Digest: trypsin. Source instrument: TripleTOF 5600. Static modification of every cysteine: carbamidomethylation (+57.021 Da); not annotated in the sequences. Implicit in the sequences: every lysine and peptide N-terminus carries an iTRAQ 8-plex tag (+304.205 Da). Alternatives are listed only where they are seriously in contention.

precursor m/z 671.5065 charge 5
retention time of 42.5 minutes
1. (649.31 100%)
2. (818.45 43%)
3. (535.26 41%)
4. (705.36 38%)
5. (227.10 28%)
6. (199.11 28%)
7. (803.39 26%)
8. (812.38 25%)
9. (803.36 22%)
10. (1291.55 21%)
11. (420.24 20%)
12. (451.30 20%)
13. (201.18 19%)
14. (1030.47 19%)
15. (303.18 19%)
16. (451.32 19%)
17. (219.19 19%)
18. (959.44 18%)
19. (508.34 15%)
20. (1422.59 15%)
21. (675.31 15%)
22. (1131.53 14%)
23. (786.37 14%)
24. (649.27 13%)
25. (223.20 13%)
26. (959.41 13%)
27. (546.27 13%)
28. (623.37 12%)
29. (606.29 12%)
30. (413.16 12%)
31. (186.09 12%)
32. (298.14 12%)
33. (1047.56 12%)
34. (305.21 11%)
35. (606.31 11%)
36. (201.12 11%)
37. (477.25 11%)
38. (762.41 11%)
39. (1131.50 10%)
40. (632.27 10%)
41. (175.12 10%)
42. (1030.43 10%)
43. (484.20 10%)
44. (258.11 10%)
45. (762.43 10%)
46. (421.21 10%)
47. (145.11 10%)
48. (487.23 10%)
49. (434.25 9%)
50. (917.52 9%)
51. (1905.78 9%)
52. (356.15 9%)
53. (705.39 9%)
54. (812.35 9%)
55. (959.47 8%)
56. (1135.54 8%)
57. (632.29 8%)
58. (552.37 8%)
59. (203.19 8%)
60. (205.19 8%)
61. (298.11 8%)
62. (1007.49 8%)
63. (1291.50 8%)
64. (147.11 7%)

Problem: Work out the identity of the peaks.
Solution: 175.12 is y1 +R, 303.18 is y2 +Q, 546.27 is y4 +NE, 675.31 is y5 +E, 812.38 is y6 +H, 959.44 is y7 +F, 1030.47 is y8 +A, 1131.53 is y9 +T, 1291.55 is y10 +C, 1422.59 is y11 +M, 1905.78 is y16, 420.24 is b1 +D, 535.26 is b2 +D, 649.31 is b3 +N, 803.39 is b5 +PG, 1007.49 is b7 +FG, 1135.54 is b8 +Q, 632.27 is b3-NH3, 786.37 is b5-NH3, 186.09 is internal GQ, 199.11 is internal TP, 201.12 is internal VT, 227.10 is internal PE, 258.11 is internal EQ, 484.20 is internal PEADA, 487.23 is internal PGFGQ, 305.21 is tag ion

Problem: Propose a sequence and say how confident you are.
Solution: DDNPGFGQLVTPEADAMCTAFHENEQR [confident, 99%]

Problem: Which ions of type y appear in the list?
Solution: y1, y2, y4, y5, y6, y7, y8, y9, y10, y11 and y16.

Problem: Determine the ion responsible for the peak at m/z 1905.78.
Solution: The peak at m/z 1905.78 is y16: the last 16 residues (PEADAMCTAFHENEQR), charge 1+.

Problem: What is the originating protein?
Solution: Albumin (ALB, P49064), residues 131 to 157.

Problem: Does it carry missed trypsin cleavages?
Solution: None present.